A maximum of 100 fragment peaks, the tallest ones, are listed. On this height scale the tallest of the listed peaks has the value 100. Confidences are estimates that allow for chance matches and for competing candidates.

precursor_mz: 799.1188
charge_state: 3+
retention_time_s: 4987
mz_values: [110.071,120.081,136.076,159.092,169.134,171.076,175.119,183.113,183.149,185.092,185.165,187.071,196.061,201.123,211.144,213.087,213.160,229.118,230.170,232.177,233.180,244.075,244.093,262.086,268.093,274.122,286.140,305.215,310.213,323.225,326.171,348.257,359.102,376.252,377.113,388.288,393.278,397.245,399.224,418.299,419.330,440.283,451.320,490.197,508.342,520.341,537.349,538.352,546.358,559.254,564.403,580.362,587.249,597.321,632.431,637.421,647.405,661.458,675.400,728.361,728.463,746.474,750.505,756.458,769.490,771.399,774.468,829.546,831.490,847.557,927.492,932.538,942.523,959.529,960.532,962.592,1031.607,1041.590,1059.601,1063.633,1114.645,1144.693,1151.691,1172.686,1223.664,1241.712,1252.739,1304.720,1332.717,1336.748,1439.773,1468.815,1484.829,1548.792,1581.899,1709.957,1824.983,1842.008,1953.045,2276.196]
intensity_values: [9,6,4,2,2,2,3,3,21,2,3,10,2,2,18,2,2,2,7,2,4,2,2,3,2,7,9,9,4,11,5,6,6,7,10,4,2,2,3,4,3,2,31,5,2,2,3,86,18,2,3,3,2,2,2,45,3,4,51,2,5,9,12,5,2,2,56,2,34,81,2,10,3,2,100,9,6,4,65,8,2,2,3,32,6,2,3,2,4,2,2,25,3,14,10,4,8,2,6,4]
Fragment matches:
m/z 451.320: y1 +K[TMTpro]
m/z 538.352: y2 +S
m/z 637.421: y3 +V
m/z 750.505: y4 +L
m/z 847.557: y5 +P
m/z 962.592: y6 +D
m/z 1063.633: y7 +T
m/z 1223.664: y8 +C[Carbamidomethyl]
m/z 1336.748: y9 +L
m/z 376.252: b1 +[TMTpro]-A
m/z 546.358: b2 +K[Acetyl]
m/z 675.400: b3 +E
m/z 774.468: b4 +V
m/z 831.490: b5 +G
m/z 960.532: b6 +E
m/z 1059.601: b7 +V
m/z 1172.686: b8 +L
m/z 1332.717: b9 +C[Carbamidomethyl]
m/z 1548.792: b11 +TD
m/z 520.341: y2-H2O
m/z 310.213: y3-H2O²⁺
m/z 829.546: y5-H2O
m/z 756.458: b4-H2O
m/z 942.523: b6-H2O
m/z 1041.590: b7-H2O
m/z 348.257: a1
m/z 647.405: a3
m/z 746.474: a4
m/z 932.538: a6
m/z 1031.607: a7
m/z 1144.693: a8
m/z 1304.720: a9
m/z 183.149: int. PL-CO
m/z 185.092: int. DP-CO
m/z 185.165: int. VL-CO
m/z 187.071: int. GE
m/z 201.123: int. EV-CO
m/z 211.144: int. PL
m/z 213.087: int. DP
m/z 213.160: int. VL
m/z 229.118: int. EV
m/z 244.075: int. C[Carbamidomethyl]T-H2O
m/z 262.086: int. C[Carbamidomethyl]T
m/z 274.122: int. LC[Carbamidomethyl]
m/z 286.140: int. EVG
m/z 326.171: int. DPL
m/z 359.102: int. C[Carbamidomethyl]TD-H2O
m/z 377.113: int. C[Carbamidomethyl]TD
m/z 397.245: int. PLVS
m/z 399.224: int. K[Acetyl]EV
m/z 490.197: int. LC[Carbamidomethyl]TD
m/z 305.215: cleaved tag
Top hit: [TMTpro]-AK[Acetyl]EVGEVLC[Carbamidomethyl]TDPLVSK[TMTpro] (90%)
Mods: a TMTpro tag on the N-terminus, acetylation on K2, carbamidomethylation on C9 and a TMTpro tag on K16 | Elemental formula: C93[13C]14H181N21[15N]4O33S | Precursor mass error: +0.8 ppm | Cleavages seen: 15 of 15 | Organism: Rattus norvegicus | Observed mass: 2394.335 Da | Residues whose order the peaks leave open: none

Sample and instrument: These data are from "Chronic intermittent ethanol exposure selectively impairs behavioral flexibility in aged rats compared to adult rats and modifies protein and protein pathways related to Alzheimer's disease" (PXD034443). Sample source (organism): Rattus norvegicus. Sample details: material: hippocampus; time: aged (70 weeks old at start); tmt mix: ethanol gavage and water gavage rats; fraction: 22. Protein digestion was performed with trypsin. Acquired on Q Exactive HF.